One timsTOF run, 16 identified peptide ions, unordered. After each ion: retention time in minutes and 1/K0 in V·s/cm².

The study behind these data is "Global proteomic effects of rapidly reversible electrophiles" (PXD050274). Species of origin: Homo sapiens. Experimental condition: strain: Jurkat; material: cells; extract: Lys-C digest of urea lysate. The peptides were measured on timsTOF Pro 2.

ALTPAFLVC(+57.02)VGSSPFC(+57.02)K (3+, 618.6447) RT 45.3 min; 1/K0 = 0.897
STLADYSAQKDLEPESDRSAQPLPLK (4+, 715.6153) RT 30.7 min; 1/K0 = 0.951
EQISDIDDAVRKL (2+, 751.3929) RT 33.9 min; 1/K0 = 1.005
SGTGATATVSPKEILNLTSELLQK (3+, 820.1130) RT 48.6 min; 1/K0 = 0.933
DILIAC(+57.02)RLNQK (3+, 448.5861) RT 28.9 min; 1/K0 = 0.727
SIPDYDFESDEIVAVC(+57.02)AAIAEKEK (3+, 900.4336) RT 43.8 min; 1/K0 = 1.067
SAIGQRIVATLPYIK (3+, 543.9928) RT 36.9 min; 1/K0 = 0.833
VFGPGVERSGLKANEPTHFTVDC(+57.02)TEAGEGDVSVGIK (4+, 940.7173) RT 31.6 min; 1/K0 = 1.073
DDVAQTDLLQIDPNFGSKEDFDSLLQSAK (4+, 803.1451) RT 46.3 min; 1/K0 = 0.972
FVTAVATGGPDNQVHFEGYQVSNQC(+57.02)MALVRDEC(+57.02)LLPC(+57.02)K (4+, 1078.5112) RT 39.3 min; 1/K0 = 1.101
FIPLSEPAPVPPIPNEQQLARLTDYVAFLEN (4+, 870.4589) RT 56.7 min; 1/K0 = 0.916
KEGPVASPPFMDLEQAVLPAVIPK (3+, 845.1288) RT 48.4 min; 1/K0 = 0.916
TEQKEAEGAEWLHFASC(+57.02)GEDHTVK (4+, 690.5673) RT 30.3 min; 1/K0 = 0.915
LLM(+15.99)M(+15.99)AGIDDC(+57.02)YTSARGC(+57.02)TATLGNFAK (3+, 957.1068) RT 33.7 min; 1/K0 = 1.006
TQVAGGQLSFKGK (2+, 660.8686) RT 22.5 min; 1/K0 = 0.986
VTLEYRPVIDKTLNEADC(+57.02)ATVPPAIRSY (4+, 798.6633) RT 38.0 min; 1/K0 = 1.026